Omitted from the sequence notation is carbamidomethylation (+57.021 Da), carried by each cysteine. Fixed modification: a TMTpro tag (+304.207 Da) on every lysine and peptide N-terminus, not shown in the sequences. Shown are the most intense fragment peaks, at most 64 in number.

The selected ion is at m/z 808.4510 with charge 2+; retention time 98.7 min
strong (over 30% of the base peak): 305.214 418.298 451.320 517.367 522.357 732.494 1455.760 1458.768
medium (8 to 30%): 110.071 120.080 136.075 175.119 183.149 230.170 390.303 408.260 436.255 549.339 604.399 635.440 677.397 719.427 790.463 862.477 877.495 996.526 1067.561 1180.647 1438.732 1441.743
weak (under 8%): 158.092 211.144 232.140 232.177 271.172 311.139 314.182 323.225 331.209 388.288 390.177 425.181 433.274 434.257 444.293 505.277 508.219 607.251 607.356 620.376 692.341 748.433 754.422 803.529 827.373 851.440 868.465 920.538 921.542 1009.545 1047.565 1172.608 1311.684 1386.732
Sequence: MIAGANFYIVGR [almost certain, 99%]
Modified residues: only the fixed ones; Elemental formula: C68[13C]7H119N17[15N]2O18S; Calculated mass: 1614.8877 Da; Error: -0.1 ppm; Bonds covered: 11 of 11; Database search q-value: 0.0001
Annotation:
- 120.080: imm F
- 136.075: imm Y
- 158.092: y1-NH3
- 175.119: y1
- 232.140: y2
- 305.214: whole tag
- 314.182: y3-NH3
- 331.209: y3
- 390.177: int GANF
- 408.260: a1
- 425.181: int NFY
- 436.255: b1
- 444.293: y4
- 549.339: b2
- 607.356: y5
- 620.376: b3
- 677.397: b4
- 748.433: b5
- 754.422: y6
- 851.440: y7-NH3
- 862.477: b6
- 868.465: y7
- 996.526: y9
- 1009.545: b7
- 1067.561: y10
- 1172.608: b8
- 1180.647: y11

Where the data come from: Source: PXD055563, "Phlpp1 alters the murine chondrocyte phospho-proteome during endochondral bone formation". The analysed material came from Mus musculus. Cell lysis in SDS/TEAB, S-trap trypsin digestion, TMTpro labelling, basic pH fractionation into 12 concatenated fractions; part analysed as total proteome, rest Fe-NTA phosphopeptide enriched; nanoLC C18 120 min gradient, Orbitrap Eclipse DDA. Sample conditions: material: chondrocytes; extract: total protein (unenriched); fraction: 07. The enzyme used for digestion was trypsin.